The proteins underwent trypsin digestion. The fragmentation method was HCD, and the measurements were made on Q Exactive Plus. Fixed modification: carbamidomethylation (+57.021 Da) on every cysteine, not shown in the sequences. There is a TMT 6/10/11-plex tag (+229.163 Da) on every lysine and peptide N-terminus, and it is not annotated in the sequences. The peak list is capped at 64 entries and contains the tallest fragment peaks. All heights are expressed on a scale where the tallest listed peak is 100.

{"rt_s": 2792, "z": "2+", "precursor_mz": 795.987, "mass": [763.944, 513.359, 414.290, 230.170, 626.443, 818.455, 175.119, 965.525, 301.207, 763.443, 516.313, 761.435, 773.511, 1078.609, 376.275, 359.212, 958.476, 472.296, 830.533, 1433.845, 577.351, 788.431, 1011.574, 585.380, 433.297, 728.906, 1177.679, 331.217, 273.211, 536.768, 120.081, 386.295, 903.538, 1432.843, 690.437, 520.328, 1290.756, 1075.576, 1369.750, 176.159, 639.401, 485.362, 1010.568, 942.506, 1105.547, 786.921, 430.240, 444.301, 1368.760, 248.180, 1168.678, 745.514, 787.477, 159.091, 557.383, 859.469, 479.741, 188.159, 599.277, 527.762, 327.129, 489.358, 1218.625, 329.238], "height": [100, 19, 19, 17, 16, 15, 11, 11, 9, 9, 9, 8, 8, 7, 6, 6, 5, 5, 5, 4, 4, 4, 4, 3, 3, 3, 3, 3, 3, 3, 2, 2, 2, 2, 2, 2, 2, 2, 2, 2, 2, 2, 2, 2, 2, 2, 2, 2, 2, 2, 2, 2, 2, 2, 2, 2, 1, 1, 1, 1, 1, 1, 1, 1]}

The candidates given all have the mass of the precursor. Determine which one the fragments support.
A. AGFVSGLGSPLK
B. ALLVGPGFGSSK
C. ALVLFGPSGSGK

C
Per candidate, the matched b and y ions number 4 for A, 7 for B and 16 for C.

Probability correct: 99%
Annotated peaks:
mz,ion
120.08,Imm-F
230.17,intact tag
273.21,a1
301.21,b1
376.28,y1
386.30,a2
414.29,b2
433.30,y2
485.36,a3
513.36,b3
520.33,y3
577.35,y4
626.44,b4
745.51,a5
761.44,y6
773.51,b5
787.48,p-NH3++
818.46,y7
830.53,b6
965.53,y8
1078.61,y9
1177.68,y10
1290.76,y11